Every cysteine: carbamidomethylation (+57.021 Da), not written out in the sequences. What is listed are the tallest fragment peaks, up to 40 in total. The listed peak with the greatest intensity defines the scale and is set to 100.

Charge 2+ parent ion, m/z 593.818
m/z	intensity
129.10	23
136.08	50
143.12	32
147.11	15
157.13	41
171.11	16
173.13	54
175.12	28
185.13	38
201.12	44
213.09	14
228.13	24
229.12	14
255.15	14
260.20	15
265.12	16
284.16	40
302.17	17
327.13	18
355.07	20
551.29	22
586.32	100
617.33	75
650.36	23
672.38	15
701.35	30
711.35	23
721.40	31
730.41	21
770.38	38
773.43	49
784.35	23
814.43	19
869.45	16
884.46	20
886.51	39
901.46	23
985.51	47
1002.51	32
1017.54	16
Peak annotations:
* 147.11 = y1+
* 260.20 = y2+
* 586.32 = y5+
* 701.35 = y6+
* 814.43 = y7+
* 901.46 = y8+
* 1002.51 = y9+
* 185.13 = b2+
* 129.10 = y1-H2O+
* 157.13 = a2+
* 284.16 = TSI-H2O internal
* 302.17 = TSI internal
* 327.13 = DPN internal
Peptide call: IATSIDPNDIK
Conf.: 0.99
Competing matches: none close
Modifications: none
Monoisotopic mass: 1185.6241 Da
Matched intensity: 34%
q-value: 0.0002
From protein: T-complex protein 1 subunit gamma (Tb08.28L1.90, Q57YZ8)
Location: 140-150
Neutral mass: 1185.621 Da
Stretches of unproven order: I1-A2, P7-D9

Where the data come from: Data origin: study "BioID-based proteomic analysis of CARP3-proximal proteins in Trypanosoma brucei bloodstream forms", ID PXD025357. Sampled organism(s): Trypanosoma brucei. The sample: material: cells; time: bloodstream form. The digestion used trypsin. Spectra were acquired on Q Exactive. Note that fragments of known charge are reported as if singly charged.